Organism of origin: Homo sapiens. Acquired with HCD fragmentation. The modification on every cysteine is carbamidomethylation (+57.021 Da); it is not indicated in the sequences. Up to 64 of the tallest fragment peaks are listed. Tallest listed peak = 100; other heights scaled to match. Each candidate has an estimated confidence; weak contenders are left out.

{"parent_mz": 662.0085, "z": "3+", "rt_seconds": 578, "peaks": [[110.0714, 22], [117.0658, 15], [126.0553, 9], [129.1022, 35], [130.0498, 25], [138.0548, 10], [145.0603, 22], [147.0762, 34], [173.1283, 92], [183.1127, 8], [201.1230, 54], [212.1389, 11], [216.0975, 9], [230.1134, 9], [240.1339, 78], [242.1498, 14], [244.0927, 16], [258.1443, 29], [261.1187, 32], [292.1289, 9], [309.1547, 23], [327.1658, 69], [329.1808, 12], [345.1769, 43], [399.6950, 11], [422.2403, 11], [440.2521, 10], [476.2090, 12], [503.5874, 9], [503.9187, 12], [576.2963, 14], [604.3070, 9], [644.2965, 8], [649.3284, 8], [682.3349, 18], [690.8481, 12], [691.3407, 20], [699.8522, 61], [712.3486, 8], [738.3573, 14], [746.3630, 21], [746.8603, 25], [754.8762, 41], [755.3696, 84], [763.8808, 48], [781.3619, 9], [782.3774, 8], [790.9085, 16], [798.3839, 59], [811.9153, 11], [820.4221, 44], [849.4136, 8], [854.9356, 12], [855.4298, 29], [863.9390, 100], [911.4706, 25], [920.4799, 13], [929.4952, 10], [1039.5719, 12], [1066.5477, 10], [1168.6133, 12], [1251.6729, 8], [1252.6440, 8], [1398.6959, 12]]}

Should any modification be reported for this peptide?
No, nothing to report.

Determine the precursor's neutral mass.
1983.004 Da, i.e. (m/z − 1.00728) × 3.

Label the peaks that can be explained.
147.0762 is y1 +Q | 261.1187 is y2 +N | 476.2090 is y4 +SQ | 604.3070 is y5 +K | 798.3839 is y7 +HG | 399.6950 is y7++ | 911.4706 is y8 +I | 1039.5719 is y9 +K | 1168.6133 is y10 +E | 649.3284 is y11++ +E | 1398.6959 is y12 +T | 699.8522 is y12++ | 763.8808 is y13++ +Q | 820.4221 is y14++ +I | 863.9390 is y15++ +S | 920.4799 is y16++ +I | 145.0603 is b2 +GS | 258.1443 is b3 +I | 345.1769 is b4 +S | 130.0498 is y1-NH3 | 244.0927 is y2-NH3 | 644.2965 is y6-NH3 | 781.3619 is y7-NH3 | 576.2963 is y10-NH3++ | 691.3407 is y12-NH3++ | 754.8762 is y13-H2O++ | 755.3696 is y13-NH3++ | 811.9153 is y14-NH3++ | 854.9356 is y15-H2O++ | 855.4298 is y15-NH3++ | 240.1339 is b3-H2O | 327.1658 is b4-H2O | 440.2521 is b5-H2O | 117.0658 is a2 | 173.1283 is internal-SI-CO | 183.1127 is internal-SI-H2O | 201.1230 is internal-SI | 216.0975 is internal-SQ | 230.1134 is internal-QT | 242.1498 is internal-IQ | 329.1808 is internal-SIQ | 110.0714 is Imm-H

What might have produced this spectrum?
GSISIQTEEKIHGKSQNQ (confidence 99%)

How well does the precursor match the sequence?
Using the theoretical m/z of 662.0080, one obtains an error of +0.8 ppm.